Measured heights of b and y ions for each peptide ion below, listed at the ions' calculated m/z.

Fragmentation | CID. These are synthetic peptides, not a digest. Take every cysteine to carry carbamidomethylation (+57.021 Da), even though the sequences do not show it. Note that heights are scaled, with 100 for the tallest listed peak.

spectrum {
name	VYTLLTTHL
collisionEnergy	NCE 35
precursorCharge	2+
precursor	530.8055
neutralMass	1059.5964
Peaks
236.132 ... 2 [y4 2+]
263.139 ... 32 [b2]
269.161 ... 5 [y2]
349.216 ... 1 [y6 2+]
364.187 ... 19 [b3]
370.208 ... 15 [y3]
399.740 ... 5 [y7 2+]
465.258 ... 57 [b8 2+]
471.256 ... 51 [y4]
477.271 ... 13 [b4]
481.271 ... 3 [y8 2+]
584.340 ... 40 [y5]
590.355 ... 29 [b5]
691.403 ... 8 [b6]
697.424 ... 22 [y6]
792.450 ... 2 [b7]
798.472 ... 100 [y7]
929.509 ... 22 [b8]
961.535 ... 2 [y8]
}

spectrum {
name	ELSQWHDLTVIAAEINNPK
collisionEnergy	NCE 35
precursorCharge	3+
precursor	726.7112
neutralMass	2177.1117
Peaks
243.134 ... 2 [b2]
244.166 ... 9 [y2]
293.171 ... 1 [y5 2+]
330.166 ... 1 [b3]
358.208 ... 15 [y3]
391.185 ... 1 [b6 2+]
393.211 ... 2 [y7 2+]
428.730 ... 4 [y8 2+]
448.698 ... 1 [b7 2+]
458.225 ... 1 [b4]
472.251 ... 37 [y4]
485.272 ... 10 [y9 2+]
505.241 ... 1 [b8 2+]
534.806 ... 3 [y10 2+]
555.764 ... 4 [b9 2+]
585.330 ... 60 [y11 2+]
585.336 ... 60 [y5]
605.299 ... 39 [b10 2+]
641.872 ... 5 [y12 2+]
644.304 ... 3 [b5]
661.841 ... 65 [b11 2+]
697.359 ... 100 [b12 2+]
699.385 ... 11 [y13 2+]
714.378 ... 65 [y6]
732.878 ... 8 [b13 2+]
781.363 ... 2 [b6]
785.415 ... 82 [y7]
856.452 ... 49 [y8]
860.954 ... 2 [y15 2+]
924.984 ... 1 [y16 2+]
968.500 ... 65 [y17 2+]
969.536 ... 33 [y9]
1009.474 ... 3 [b8]
1025.042 ... 1 [y18 2+]
1068.605 ... 1 [y10]
1110.521 ... 4 [b9]
1169.652 ... 1 [y11]
1209.590 ... 14 [b10]
1282.737 ... 1 [y12]
1322.674 ... 8 [b11]
1393.711 ... 1 [b12]
1464.748 ... 1 [b13]
1593.791 ... 1 [b14]
}

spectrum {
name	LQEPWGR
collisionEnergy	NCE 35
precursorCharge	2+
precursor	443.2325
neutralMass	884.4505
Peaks
175.119 ... 1 [y1]
232.140 ... 3 [y2]
242.150 ... 43 [b2]
258.140 ... 2 [y4 2+]
322.661 ... 1 [y5 2+]
371.193 ... 36 [b3]
386.690 ... 8 [y6 2+]
418.220 ... 1 [y3]
468.245 ... 1 [b4]
515.273 ... 58 [y4]
644.315 ... 100 [y5]
654.325 ... 1 [b5]
711.346 ... 1 [b6]
772.374 ... 2 [y6]
}

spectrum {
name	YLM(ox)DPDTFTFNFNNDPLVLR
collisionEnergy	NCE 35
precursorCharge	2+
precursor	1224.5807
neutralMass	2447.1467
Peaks
387.271 ... 6 [y3]
424.190 ... 3 [b3]
500.355 ... 1 [y4]
539.217 ... 19 [b4]
597.408 ... 100 [y5]
601.320 ... 1 [y10 2+]
636.270 ... 1 [b5]
674.854 ... 1 [y11 2+]
712.435 ... 12 [y6]
725.378 ... 1 [y12 2+]
751.297 ... 10 [b6]
826.478 ... 14 [y7]
852.344 ... 13 [b7]
940.521 ... 42 [y8]
955.476 ... 22 [y16 2+]
999.413 ... 31 [b8]
1012.989 ... 1 [y17 2+]
1086.507 ... 22 [y18 2+]
1087.589 ... 43 [y9]
1100.460 ... 16 [b9]
1143.049 ... 3 [y19 2+]
1201.632 ... 62 [y10]
1247.529 ... 13 [b10]
1348.701 ... 43 [y11]
1361.572 ... 11 [b11]
1449.749 ... 64 [y12]
1508.640 ... 8 [b12]
1596.817 ... 27 [y13]
1622.683 ... 7 [b13]
1697.865 ... 18 [y14]
1736.726 ... 5 [b14]
1812.891 ... 2 [y15]
1851.753 ... 24 [b15]
1909.944 ... 27 [y16]
1948.806 ... 1 [b16]
}

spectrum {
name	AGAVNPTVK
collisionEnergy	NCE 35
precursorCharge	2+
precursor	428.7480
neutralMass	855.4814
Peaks
129.066 ... 7 [b2]
147.113 ... 6 [y1]
200.103 ... 24 [b3]
246.181 ... 9 [y2]
299.171 ... 35 [b4]
329.200 ... 5 [y6 2+]
347.229 ... 3 [y3]
364.719 ... 29 [y7 2+]
393.229 ... 12 [y8 2+]
413.214 ... 17 [b5]
444.282 ... 34 [y4]
510.267 ... 3 [b6]
558.325 ... 100 [y5]
611.315 ... 5 [b7]
657.393 ... 41 [y6]
710.383 ... 9 [b8]
728.430 ... 14 [y7]
785.452 ... 6 [y8]
}

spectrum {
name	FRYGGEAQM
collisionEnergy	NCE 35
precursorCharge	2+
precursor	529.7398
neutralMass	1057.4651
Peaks
150.058 ... 1 [y1]
278.117 ... 7 [y2]
291.145 ... 1 [b5 2+]
304.177 ... 10 [b2]
349.154 ... 4 [y3]
391.185 ... 12 [b7 2+]
455.214 ... 100 [b8 2+]
456.206 ... 3 [y8 2+]
467.240 ... 3 [b3]
478.197 ... 1 [y4]
524.262 ... 1 [b4]
535.218 ... 1 [y5]
581.283 ... 2 [b5]
592.240 ... 1 [y6]
710.326 ... 16 [b6]
755.303 ... 11 [y7]
781.363 ... 27 [b7]
909.421 ... 36 [b8]
911.404 ... 1 [y8]
}

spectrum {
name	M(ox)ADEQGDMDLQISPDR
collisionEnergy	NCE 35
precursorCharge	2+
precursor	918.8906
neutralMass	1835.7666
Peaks
290.146 ... 1 [y2]
334.107 ... 2 [b3]
387.199 ... 33 [y3]
463.149 ... 6 [b4]
472.246 ... 2 [y8 2+]
474.231 ... 87 [y4]
537.766 ... 1 [y9 2+]
587.315 ... 35 [y5]
591.208 ... 12 [b5]
595.280 ... 2 [y10 2+]
623.790 ... 3 [y11 2+]
648.229 ... 4 [b6]
715.373 ... 36 [y6]
752.341 ... 9 [y13 2+]
763.256 ... 8 [b7]
809.854 ... 5 [y14 2+]
828.457 ... 34 [y7]
845.373 ... 10 [y15 2+]
894.297 ... 11 [b8]
943.484 ... 17 [y8]
1009.324 ... 100 [b9]
1074.525 ... 15 [y9]
1122.408 ... 13 [b10]
1189.552 ... 6 [y10]
1246.573 ... 34 [y11]
1250.466 ... 18 [b11]
1363.550 ... 64 [b12]
1374.632 ... 15 [y12]
1450.583 ... 24 [b13]
1503.674 ... 5 [y13]
1547.635 ... 2 [b14]
1618.701 ... 3 [y14]
1662.662 ... 4 [b15]
1689.738 ... 5 [y15]
}

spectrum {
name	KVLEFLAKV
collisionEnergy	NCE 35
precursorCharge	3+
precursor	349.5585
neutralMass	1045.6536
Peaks
118.086 ... 3 [y1]
159.113 ... 2 [y3 2+]
171.131 ... 1 [b3 2+]
215.655 ... 42 [y4 2+]
228.171 ... 2 [b2]
235.652 ... 9 [b4 2+]
246.181 ... 4 [y2]
289.189 ... 36 [y5 2+]
309.186 ... 18 [b5 2+]
317.218 ... 100 [y3]
341.255 ... 11 [b3]
353.710 ... 1 [y6 2+]
365.729 ... 65 [b6 2+]
401.247 ... 3 [b7 2+]
410.252 ... 2 [y7 2+]
430.302 ... 73 [y4]
459.787 ... 2 [y8 2+]
465.295 ... 9 [b8 2+]
470.297 ... 64 [b4]
577.371 ... 13 [y5]
617.366 ... 64 [b5]
730.450 ... 1 [b6]
801.487 ... 1 [b7]
}

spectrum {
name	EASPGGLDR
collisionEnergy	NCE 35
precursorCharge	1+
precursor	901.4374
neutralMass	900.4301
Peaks
290.146 ... 1 [y2]
385.172 ... 1 [b4]
403.230 ... 1 [y3]
442.193 ... 1 [b5]
460.251 ... 3 [y4]
499.215 ... 1 [b6]
517.273 ... 4 [y5]
612.299 ... 1 [b7]
614.326 ... 29 [y6]
701.358 ... 15 [y7]
727.326 ... 3 [b8]
772.395 ... 100 [y8]
}

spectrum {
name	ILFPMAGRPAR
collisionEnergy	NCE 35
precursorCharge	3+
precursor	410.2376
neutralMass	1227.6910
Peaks
175.119 ... 5 [y1]
227.175 ... 30 [b2]
246.156 ... 1 [y2]
250.159 ... 1 [y4 2+]
314.188 ... 4 [y6 2+]
343.209 ... 4 [y3]
374.244 ... 10 [b3]
379.708 ... 2 [y7 2+]
428.235 ... 31 [y8 2+]
471.297 ... 1 [b4]
492.278 ... 2 [b9 2+]
499.310 ... 4 [y4]
501.769 ... 100 [y9 2+]
527.797 ... 2 [b10 2+]
556.331 ... 1 [y5]
558.311 ... 15 [y10 2+]
602.337 ... 1 [b5]
627.369 ... 1 [y6]
673.374 ... 1 [b6]
730.396 ... 1 [b7]
855.462 ... 1 [y8]
}

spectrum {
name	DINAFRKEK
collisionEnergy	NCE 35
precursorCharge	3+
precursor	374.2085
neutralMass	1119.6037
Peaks
147.113 ... 1 [y1]
229.118 ... 7 [b2]
276.155 ... 1 [y2]
280.679 ... 1 [y4 2+]
343.161 ... 1 [b3]
354.214 ... 2 [y5 2+]
359.188 ... 2 [b6 2+]
389.732 ... 4 [y6 2+]
404.250 ... 1 [y3]
414.198 ... 1 [b4]
423.235 ... 1 [b7 2+]
446.754 ... 100 [y7 2+]
487.756 ... 1 [b8 2+]
503.296 ... 2 [y8 2+]
560.352 ... 1 [y4]
561.267 ... 1 [b5]
707.420 ... 1 [y5]
717.368 ... 1 [b6]
}

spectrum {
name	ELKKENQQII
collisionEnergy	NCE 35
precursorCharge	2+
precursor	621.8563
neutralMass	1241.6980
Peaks
243.134 ... 7 [b2]
245.186 ... 21 [y2]
314.687 ... 1 [b5 2+]
371.229 ... 17 [b3]
373.245 ... 9 [y3]
499.324 ... 13 [b4]
499.767 ... 18 [b8 2+]
500.793 ... 52 [y8 2+]
556.309 ... 100 [b9 2+]
557.335 ... 94 [y9 2+]
615.346 ... 4 [y5]
628.366 ... 6 [b5]
742.409 ... 7 [b6]
744.389 ... 5 [y6]
870.468 ... 19 [b7]
872.484 ... 37 [y7]
998.527 ... 19 [b8]
1000.579 ... 7 [y8]
1111.611 ... 3 [b9]
1113.663 ... 1 [y9]
}

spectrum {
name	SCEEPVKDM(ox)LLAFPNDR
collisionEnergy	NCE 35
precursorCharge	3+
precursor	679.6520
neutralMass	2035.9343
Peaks
202.598 ... 1 [y3 2+]
248.070 ... 2 [b2]
251.124 ... 4 [y4 2+]
290.146 ... 1 [y2]
324.659 ... 12 [y5 2+]
360.177 ... 2 [y6 2+]
377.113 ... 3 [b3]
404.189 ... 1 [y3]
415.689 ... 1 [b7 2+]
416.719 ... 4 [y7 2+]
473.203 ... 2 [b8 2+]
473.261 ... 2 [y8 2+]
501.242 ... 82 [y4]
506.155 ... 16 [b4]
546.720 ... 9 [b9 2+]
546.779 ... 9 [y9 2+]
603.208 ... 35 [b5]
603.263 ... 35 [b10 2+]
604.292 ... 10 [y10 2+]
648.310 ... 85 [y5]
659.805 ... 61 [b11 2+]
668.340 ... 10 [y11 2+]
695.323 ... 48 [b12 2+]
702.276 ... 10 [b6]
719.347 ... 100 [y6]
766.401 ... 29 [y13 2+]
768.857 ... 68 [b13 2+]
817.384 ... 3 [b14 2+]
830.371 ... 13 [b7]
830.922 ... 13 [y14 2+]
832.431 ... 25 [y7]
874.405 ... 7 [b15 2+]
895.443 ... 20 [y15 2+]
931.919 ... 2 [b16 2+]
945.398 ... 6 [b8]
945.515 ... 6 [y8]
975.458 ... 1 [y16 2+]
1092.434 ... 2 [b9]
1092.551 ... 2 [y9]
1205.518 ... 6 [b10]
1207.578 ... 1 [y10]
1318.602 ... 1 [b11]
1389.639 ... 2 [b12]
1536.707 ... 1 [b13]
}

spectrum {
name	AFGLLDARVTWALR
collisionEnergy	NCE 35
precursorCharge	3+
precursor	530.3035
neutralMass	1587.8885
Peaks
175.119 ... 2 [y1]
180.124 ... 1 [y3 2+]
219.113 ... 8 [b2]
273.163 ... 1 [y4 2+]
276.134 ... 5 [b3]
288.203 ... 3 [y2]
323.687 ... 1 [y5 2+]
359.240 ... 2 [y3]
373.221 ... 1 [y6 2+]
389.218 ... 5 [b4]
422.737 ... 2 [b8 2+]
451.272 ... 2 [y7 2+]
472.272 ... 2 [b9 2+]
486.791 ... 12 [y8 2+]
502.302 ... 12 [b5]
522.795 ... 9 [b10 2+]
544.304 ... 15 [y9 2+]
545.319 ... 7 [y4]
600.846 ... 39 [y10 2+]
615.835 ... 2 [b11 2+]
617.329 ... 3 [b6]
646.367 ... 3 [y5]
651.354 ... 1 [b12 2+]
657.388 ... 7 [y11 2+]
685.899 ... 100 [y12 2+]
688.366 ... 4 [b7]
707.896 ... 1 [b13 2+]
745.436 ... 1 [y6]
759.433 ... 2 [y13 2+]
844.468 ... 1 [b8]
901.537 ... 1 [y7]
943.536 ... 1 [b9]
972.574 ... 1 [y8]
1044.584 ... 1 [b10]
1087.601 ... 1 [y9]
1313.769 ... 1 [y11]
}